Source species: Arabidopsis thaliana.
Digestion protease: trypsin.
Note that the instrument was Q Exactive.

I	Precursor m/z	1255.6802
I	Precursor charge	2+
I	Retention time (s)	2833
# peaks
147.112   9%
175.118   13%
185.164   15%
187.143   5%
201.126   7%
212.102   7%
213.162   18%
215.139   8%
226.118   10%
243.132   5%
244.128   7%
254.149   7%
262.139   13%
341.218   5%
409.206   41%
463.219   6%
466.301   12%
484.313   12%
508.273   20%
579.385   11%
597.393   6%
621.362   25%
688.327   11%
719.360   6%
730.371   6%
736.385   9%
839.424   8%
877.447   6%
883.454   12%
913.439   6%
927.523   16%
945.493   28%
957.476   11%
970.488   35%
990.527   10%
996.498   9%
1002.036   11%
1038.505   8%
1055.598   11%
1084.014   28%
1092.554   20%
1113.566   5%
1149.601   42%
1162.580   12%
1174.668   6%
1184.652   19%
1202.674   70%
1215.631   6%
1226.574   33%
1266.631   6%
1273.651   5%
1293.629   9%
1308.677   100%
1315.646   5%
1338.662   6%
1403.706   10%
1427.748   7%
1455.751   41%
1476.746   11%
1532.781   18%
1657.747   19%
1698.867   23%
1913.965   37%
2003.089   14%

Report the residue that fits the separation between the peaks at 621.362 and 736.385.
The spacing comes out at 115.023. That corresponds to aspartate (D), residue mass 115.027.

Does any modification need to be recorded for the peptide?
No reportable modification.

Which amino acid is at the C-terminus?
Lysine, i.e. K.

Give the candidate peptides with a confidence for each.
- LVIGTLSQDKFPQISFDLVFDK (confidence 0.99)

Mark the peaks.
ion	m/z
y(1)	147.112
a(2)	185.164
internal-TL-28	187.143
b(2)	213.162
internal-TL	215.139
internal-PQ	226.118
y(2)-18	244.128
y(2)	262.139
y(3)	409.206
internal-ISFD	463.219
b(5)-18	466.301
b(5)	484.313
y(4)	508.273
b(6)-18	579.385
b(6)	597.393
y(5)	621.362
internal-PQISFD	688.327
y(6)-17	719.360
y(6)	736.385
y(7)	883.454
b(9)	927.523
b(17)(2+)	945.493
y(16)(2+)	957.476
y(8)	970.488
b(18)(2+)	1002.036
b(10)	1055.598
y(20)(2+)	1149.601
b(11)-18	1184.652
b(11)	1202.674
y(11)	1308.677
y(12)	1455.751
y(14)	1698.867
y(16)	1913.965
b(18)	2003.089

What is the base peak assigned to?
The ion y(11) accounts for m/z 1308.677: the last 11 residues (PQISFDLVFDK), charge 1+.

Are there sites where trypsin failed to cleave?
After K10; 1 in total.

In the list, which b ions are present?
b2, b5, b6, b9, b10, b11, b17 and b18.